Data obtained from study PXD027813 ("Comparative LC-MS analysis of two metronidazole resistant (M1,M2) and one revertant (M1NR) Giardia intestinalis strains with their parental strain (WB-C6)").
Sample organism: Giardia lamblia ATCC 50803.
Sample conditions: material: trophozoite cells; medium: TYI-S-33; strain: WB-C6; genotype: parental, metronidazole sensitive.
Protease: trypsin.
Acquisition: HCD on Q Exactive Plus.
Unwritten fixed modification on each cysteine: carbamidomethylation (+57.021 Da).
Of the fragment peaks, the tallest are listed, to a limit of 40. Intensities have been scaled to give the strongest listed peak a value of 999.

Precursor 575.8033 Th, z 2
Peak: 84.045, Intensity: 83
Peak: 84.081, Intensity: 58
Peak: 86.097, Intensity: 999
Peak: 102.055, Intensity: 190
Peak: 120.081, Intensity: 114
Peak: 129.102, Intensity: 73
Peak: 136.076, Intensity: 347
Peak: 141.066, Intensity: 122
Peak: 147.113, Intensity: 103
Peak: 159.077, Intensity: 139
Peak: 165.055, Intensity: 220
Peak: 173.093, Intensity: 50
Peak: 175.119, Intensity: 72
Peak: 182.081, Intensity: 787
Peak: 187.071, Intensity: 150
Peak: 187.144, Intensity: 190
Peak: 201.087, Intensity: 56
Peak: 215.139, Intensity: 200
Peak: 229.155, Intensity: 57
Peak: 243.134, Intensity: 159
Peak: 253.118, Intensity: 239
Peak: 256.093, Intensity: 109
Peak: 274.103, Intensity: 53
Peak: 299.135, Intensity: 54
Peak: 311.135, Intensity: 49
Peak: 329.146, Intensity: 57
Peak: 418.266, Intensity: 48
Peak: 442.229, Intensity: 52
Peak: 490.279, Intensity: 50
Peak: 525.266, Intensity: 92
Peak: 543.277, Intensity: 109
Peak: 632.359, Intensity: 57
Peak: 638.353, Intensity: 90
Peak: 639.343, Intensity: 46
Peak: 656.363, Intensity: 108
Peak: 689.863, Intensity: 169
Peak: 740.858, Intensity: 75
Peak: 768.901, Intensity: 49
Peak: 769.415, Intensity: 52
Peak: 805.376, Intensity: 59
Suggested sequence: TIEQALIEAY, 70% / TIEQAIIEAY, 30%
I/L variants: identical fragment masses.
Fragment matches for the first candidate: E-H2O immonium (84.045), L/I immonium (86.097), E immonium (102.055), Y immonium (136.076), internal EA-CO (173.093), y1 (182.081), a2 (187.144), internal EA (201.087), b2 (215.139), internal IE (243.134), y2 (253.118), internal EQA-H2O (311.135), internal EQA (329.146), internal IEQA (442.229), b5-H2O (525.266), b5 (543.277), b6-H2O (638.353), b6 (656.363)